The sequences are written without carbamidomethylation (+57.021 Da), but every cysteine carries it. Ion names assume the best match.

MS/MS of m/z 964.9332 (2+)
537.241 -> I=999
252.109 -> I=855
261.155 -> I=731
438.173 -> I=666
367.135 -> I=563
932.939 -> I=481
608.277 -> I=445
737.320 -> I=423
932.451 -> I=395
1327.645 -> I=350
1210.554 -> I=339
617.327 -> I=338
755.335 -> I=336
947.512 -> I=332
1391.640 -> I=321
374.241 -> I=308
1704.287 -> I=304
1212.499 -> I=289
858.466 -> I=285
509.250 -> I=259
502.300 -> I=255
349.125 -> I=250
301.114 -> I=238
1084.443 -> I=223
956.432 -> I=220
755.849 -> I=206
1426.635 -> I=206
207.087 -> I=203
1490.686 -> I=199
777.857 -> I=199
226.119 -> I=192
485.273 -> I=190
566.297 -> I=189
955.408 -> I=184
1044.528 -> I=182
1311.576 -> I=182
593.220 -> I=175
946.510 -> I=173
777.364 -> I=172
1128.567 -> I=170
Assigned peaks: 261.155 -> y2 +NK, 374.241 -> y3 +L, 502.300 -> y4 +Q, 617.327 -> y5 +D, 1044.528 -> y9, 1391.640 -> y12 +AEM(ox), 1490.686 -> y13 +V, 252.109 -> b2 +HN, 367.135 -> b3 +D, 438.173 -> b4 +A, 537.241 -> b5 +V, 608.277 -> b6 +A, 737.320 -> b7 +E, 955.408 -> b9 +M(ox)A, 1084.443 -> b10 +E, 1212.499 -> b11 +Q, 1311.576 -> b12 +V, 485.273 -> y4-NH3, 1327.645 -> y12-CH4SO, 349.125 -> b3-H2O, 509.250 -> a5, 932.451 -> precursor-CH4SO 2+, 301.114 -> NDA internal
Proposed sequence: HNDAVAEM(ox)AEQVDQLNK picked at isotope +1
Posterior probability: 90%
Modifications: oxidation on M8
Formula: C78H126N24O31S
Backbone bonds with an ion: 14 of 16
Observed mass: 1927.852 Da (M+1 peak)
Residues the ladder does not order: H1-N2, N16-K17

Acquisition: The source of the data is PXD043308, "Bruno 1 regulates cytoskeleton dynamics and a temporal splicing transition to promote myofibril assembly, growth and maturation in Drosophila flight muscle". Sample from Drosophila melanogaster. Experimental condition: material: flight muscle. Proteolytic enzyme: trypsin. Fragmentation was carried out by HCD, with Q Exactive HF as the instrument.